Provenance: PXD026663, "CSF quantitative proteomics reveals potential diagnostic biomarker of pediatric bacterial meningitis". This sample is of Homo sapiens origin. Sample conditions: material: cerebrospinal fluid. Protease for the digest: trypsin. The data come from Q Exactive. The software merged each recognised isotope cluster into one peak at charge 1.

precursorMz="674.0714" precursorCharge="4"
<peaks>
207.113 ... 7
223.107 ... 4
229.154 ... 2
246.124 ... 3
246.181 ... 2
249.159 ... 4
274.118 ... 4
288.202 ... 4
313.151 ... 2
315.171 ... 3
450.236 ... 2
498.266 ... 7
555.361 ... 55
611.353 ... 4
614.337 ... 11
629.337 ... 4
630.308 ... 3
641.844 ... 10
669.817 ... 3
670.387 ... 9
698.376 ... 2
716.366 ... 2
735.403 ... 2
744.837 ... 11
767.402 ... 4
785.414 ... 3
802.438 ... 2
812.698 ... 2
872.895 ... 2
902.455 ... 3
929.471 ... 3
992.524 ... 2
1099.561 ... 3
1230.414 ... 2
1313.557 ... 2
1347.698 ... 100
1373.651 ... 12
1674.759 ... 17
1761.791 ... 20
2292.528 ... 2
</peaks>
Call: [+57.0215]-KPSQLSSFSWDNC[+57.0215]DEGKDPAVIR
Confidence: 0.50
Other candidates: K[+57.0215]PSQLSSFSWDNC[+57.0215]DEGKDPAVIR, probability 0.20; something unlisted, probability 0.30
The fragments leave the site open.
Observed mass: 2692.256 Da
Fragment ions under the best match: y5 (555.361), y15 (1761.791), y14 (1674.759), y12 (1373.651), y13^2 (744.837), y6 (670.387), b4 (498.266), int. SW (274.118), b5 (611.353), b7-H2O (767.402), y2 (288.202), precursor-NH3^4 (669.817), y11^2 (630.308), b7 (785.414), int. SW-CO (246.124), y10 (1099.561), b6 (698.376), int. PSQ (313.151), y15-NH3^2 (872.895)